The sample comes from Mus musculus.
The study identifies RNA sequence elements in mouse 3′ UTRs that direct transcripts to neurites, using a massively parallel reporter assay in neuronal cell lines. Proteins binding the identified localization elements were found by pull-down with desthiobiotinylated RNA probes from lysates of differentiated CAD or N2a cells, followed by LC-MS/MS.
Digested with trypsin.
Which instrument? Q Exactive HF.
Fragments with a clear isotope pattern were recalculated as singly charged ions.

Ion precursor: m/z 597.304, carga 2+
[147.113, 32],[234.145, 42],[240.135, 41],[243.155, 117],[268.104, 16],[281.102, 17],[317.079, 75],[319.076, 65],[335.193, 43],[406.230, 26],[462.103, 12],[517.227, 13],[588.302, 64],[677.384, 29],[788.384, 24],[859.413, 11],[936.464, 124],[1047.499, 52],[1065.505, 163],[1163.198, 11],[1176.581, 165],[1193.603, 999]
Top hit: KEGSDGTLATSK
Match probability: 0.99
Could also be: none
Mods: none
Formula: C48H84N14O21
Theoretical neutral mass: 1192.5935 Da
Explained intensity: 78%
Cleavages seen: 7 of 11
Protein: Signal recognition particle receptor subunit alpha (Srpra, Q9DBG7)
Protein positions: 174-185
Precursor neutral mass: 1192.593 Da
Peaks accounted for:
[147.113, 32] [y1],[234.145, 42] [y2],[240.135, 41] [b2-H2O],[243.155, 117] [unassigned],[268.104, 16] [unassigned],[281.102, 17] [unassigned],[317.079, 75] [unassigned],[319.076, 65] [unassigned],[335.193, 43] [y3],[406.230, 26] [y4],[462.103, 12] [unassigned],[517.227, 13] [b5],[588.302, 64] [prec-H2O++],[677.384, 29] [y7],[788.384, 24] [b8],[859.413, 11] [b9],[936.464, 124] [y10],[1047.499, 52] [b11],[1065.505, 163] [y11],[1163.198, 11] [unassigned],[1176.581, 165] [unassigned],[1193.603, 999] [prec]